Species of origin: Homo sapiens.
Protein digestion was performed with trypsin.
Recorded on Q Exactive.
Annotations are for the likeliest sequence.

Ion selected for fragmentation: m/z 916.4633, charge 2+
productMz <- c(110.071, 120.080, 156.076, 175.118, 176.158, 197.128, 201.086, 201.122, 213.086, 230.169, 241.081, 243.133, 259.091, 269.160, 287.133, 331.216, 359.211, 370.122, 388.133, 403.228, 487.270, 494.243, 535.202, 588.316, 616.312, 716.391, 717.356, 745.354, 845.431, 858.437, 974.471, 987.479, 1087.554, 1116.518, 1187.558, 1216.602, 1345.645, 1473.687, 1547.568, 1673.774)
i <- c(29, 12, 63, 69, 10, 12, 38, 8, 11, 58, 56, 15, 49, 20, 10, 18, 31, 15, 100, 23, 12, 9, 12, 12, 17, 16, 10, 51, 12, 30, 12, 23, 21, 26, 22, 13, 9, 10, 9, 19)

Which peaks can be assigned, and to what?
  175.118 y_1 +R
  403.228 y_3 +VE
  716.391 y_6 +ALE
  845.431 y_7 +E
  974.471 y_8 +E
  1087.554 y_9 +L
  1216.602 y_10 +E
  1345.645 y_11 +E
  359.211 b_1 +[TMT6plex]-E
  487.270 b_2 +Q
  616.312 b_3 +E
  745.354 b_4 +E
  858.437 b_5 +L
  987.479 b_6 +E
  1116.518 b_7 +E
  1187.558 b_8 +A
  287.133 y_2-NH3
  331.216 a_1
  588.316 a_3
  717.356 a_4
  201.086 internal-EA
  241.081 internal-EE-H2O
  243.133 internal-EL
  259.091 internal-EE
  230.169 whole tag

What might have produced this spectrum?
[TMT6plex]-EQEELEEALEVER
Conf.: 99%

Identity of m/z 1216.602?
m/z 1216.602: y_10, the last 10 residues (ELEEALEVER), charge 1+.

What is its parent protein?
CDK-activating kinase assembly factor MAT1 (MNAT1, P51948), residues 143 to 155.

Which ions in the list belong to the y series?
y1, y3, y6, y7, y8, y9, y10 and y11.

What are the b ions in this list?
b1, b2, b3, b4, b5, b6, b7 and b8.